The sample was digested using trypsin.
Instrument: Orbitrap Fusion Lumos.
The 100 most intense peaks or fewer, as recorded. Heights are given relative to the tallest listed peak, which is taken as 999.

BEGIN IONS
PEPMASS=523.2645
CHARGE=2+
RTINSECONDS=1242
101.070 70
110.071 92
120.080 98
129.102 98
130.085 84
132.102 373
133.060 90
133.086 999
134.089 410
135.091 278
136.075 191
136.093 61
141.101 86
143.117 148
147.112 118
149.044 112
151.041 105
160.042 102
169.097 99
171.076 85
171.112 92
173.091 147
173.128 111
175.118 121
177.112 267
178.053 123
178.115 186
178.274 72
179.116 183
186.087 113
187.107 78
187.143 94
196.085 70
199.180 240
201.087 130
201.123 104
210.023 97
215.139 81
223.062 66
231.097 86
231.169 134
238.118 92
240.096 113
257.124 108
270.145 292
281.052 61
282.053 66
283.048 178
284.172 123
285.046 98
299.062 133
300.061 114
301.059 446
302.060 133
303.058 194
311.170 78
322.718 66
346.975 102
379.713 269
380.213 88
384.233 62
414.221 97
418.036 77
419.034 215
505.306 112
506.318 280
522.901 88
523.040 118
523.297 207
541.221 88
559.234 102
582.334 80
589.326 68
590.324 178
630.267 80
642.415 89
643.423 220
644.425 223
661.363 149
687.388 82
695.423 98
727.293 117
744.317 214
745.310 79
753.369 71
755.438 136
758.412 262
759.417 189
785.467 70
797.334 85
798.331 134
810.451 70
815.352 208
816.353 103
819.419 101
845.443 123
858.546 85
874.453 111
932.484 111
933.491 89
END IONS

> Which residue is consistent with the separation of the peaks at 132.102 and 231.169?
The gap comes to 99.067. The residue that fits is valine (V), residue mass 99.068.

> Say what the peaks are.
132.102 is y1, 231.169 is y2, 845.443 is y9, 201.087 is b2, 559.234 is b6, 630.267 is b7, 744.317 is b8, 815.352 is b9, 240.096 is b3-H2O, 541.221 is b6-H2O, 727.293 is b8-NH3, 797.334 is b9-H2O, 798.331 is b9-NH3, 173.091 is a2, 816.353 is b9 isotope

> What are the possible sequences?
AEGSDVANAVL
Confidence in the match: 90%
Competing matches: none found

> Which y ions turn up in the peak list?
y1, y2 and y9.

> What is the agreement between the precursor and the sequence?
By calculation the m/z is 523.2617, which means an error of +5.4 ppm.

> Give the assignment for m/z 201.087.
The ion observed at m/z 201.087 is b2. It represents the first 2 residues (AE), charge 1+.

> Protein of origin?
Pyruvate kinase PKM (PKM, P14618), residues 343 to 353.